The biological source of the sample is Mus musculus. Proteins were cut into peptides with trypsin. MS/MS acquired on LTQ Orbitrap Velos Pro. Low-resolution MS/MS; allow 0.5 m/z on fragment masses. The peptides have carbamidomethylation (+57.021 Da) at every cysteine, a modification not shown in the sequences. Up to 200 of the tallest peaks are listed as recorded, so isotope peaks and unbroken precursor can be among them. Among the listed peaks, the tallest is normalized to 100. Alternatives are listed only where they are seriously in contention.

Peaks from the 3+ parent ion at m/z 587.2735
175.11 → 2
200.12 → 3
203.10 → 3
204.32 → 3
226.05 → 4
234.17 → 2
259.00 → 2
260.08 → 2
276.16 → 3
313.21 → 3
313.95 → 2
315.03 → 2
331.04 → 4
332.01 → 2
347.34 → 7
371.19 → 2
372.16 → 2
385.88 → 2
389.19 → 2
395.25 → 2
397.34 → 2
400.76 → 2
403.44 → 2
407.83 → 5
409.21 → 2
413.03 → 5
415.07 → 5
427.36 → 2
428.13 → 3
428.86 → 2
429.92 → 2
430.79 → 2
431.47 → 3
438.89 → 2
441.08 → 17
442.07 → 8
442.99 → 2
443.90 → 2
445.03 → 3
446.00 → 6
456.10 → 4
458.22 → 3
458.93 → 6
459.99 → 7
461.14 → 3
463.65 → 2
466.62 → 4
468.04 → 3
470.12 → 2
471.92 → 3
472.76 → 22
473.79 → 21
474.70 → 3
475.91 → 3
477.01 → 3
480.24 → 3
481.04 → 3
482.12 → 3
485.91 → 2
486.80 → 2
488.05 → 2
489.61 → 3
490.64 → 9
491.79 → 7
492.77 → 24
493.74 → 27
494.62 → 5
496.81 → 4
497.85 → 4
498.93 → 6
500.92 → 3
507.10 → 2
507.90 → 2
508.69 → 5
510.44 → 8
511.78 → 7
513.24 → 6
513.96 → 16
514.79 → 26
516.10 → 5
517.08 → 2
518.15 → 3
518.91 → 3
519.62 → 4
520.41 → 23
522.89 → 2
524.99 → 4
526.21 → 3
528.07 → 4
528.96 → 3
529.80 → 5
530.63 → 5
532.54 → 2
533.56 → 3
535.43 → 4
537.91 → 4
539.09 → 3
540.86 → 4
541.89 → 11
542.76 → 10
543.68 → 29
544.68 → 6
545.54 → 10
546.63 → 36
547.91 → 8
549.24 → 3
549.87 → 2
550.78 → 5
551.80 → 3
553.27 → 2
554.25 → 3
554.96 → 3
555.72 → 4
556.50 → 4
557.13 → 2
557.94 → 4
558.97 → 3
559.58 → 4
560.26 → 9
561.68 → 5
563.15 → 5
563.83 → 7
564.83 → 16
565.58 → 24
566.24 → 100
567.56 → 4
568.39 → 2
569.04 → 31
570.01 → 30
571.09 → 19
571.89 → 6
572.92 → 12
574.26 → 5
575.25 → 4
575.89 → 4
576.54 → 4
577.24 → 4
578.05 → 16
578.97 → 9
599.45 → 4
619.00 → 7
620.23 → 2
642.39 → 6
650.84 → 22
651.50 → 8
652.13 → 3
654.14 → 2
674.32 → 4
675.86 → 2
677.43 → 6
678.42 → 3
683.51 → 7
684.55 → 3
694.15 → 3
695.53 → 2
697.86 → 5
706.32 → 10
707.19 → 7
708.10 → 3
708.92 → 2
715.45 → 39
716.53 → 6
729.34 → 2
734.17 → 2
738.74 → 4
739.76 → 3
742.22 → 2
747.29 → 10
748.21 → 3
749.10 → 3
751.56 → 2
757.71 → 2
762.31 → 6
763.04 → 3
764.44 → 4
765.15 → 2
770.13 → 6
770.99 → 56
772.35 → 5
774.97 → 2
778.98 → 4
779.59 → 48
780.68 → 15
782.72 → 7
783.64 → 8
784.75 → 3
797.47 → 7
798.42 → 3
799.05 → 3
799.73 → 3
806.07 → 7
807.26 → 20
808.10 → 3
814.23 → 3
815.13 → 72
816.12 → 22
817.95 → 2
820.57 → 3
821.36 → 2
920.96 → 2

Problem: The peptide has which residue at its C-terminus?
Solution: That is lysine (K).

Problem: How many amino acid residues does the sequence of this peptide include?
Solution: Number of residues: 15.

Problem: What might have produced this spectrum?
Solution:
1. MAQENPKM(ox)HNSEISK | 0.99

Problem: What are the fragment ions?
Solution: 203.10: b2, 234.17: y2, 545.54: y9(2+), 574.26: b5, 650.84: y11(2+), 715.45: y12(2+), 779.59: y13(2+), 807.26: b14(2+), 815.13: y14(2+)

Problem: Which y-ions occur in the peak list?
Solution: y2, y9, y11, y12, y13 and y14.

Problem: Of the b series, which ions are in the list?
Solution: b2, b5 and b14.

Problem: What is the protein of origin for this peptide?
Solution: Transcription factor SOX-14 (Sox14, Q04892), residues 26 to 40 (not unique: other genes encoding it, 3).

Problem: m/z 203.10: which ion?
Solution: Ion b2 is the peak at m/z 203.10: the first 2 residues (MA), charge 1+.